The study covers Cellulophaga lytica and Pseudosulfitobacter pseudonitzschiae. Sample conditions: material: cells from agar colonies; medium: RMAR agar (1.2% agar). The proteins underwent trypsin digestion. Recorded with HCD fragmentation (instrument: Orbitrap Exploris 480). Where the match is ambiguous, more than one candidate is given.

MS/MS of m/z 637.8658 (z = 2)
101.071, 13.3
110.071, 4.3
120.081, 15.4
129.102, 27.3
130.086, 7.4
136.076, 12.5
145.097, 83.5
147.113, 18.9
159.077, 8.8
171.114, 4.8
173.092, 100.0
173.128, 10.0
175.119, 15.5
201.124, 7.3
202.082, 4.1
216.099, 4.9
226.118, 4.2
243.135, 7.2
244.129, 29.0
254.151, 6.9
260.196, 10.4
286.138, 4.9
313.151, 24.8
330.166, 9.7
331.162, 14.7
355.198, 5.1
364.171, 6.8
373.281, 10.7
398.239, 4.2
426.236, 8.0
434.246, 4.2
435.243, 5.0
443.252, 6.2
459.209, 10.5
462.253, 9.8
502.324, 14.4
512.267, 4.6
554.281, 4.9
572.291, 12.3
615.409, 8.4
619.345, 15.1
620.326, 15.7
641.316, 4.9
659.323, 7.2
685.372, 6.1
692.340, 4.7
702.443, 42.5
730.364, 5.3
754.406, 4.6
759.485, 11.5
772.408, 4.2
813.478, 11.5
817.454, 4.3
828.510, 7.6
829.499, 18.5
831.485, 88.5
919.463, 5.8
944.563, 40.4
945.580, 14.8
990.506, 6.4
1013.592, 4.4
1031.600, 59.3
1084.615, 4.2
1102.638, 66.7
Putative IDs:
1. TAASIESIEIIK: 0.99
Error: +3.2 ppm; Bonds covered: 10 of 11; Taxon: Cellulophaga lytica; Specificity: one end was not made by the enzyme
Fragment matches:
y1-H2O	129.10
y1-NH3	130.09
a2	145.10
y1	147.11
AS internal	159.08
b2	173.09
SI-CO internal	173.13
SI internal	201.12
b3-H2O	226.12
IE internal	243.14
b3	244.13
y2	260.20
b4-H2O	313.15
SIE internal	330.17
b4	331.16
y3	373.28
b5-H2O	426.24
IESI internal	443.25
ESIE internal	459.21
y4	502.32
y5	615.41
y6	702.44
y7-H2O	813.48
y7	831.49
y8	944.56
y9-H2O	1013.59
y9	1031.60
y10	1102.64